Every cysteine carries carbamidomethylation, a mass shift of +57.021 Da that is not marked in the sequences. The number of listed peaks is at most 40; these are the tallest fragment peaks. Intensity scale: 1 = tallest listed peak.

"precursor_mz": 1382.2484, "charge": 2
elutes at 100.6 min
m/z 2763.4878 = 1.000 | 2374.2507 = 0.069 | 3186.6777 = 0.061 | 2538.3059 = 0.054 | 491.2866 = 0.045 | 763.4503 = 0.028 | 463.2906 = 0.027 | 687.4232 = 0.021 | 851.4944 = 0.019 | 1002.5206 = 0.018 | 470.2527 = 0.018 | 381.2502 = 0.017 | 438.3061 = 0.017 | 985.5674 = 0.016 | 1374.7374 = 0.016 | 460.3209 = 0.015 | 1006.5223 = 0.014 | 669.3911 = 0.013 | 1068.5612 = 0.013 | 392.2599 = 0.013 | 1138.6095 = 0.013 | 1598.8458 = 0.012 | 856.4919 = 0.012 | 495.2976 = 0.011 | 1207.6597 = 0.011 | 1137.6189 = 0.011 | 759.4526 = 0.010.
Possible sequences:
1) IIYTPVAGGLEIIEEVSESTTTTVLK (confidence 60%)
Neutral mass: 2762.482 Da
Ions assigned: 460.3209 [y4] | 463.2906 [a4] | 491.2866 [b4] | 669.3911 [b6-18] | 763.4503 [y7] | 985.5674 [b10] | 1598.8458 [b15] | 2374.2507 [y23] | 2763.4878 [precursor]

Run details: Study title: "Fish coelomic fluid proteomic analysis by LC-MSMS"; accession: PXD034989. Protease for the digest: trypsin. These spectra were measured on timsTOF Pro.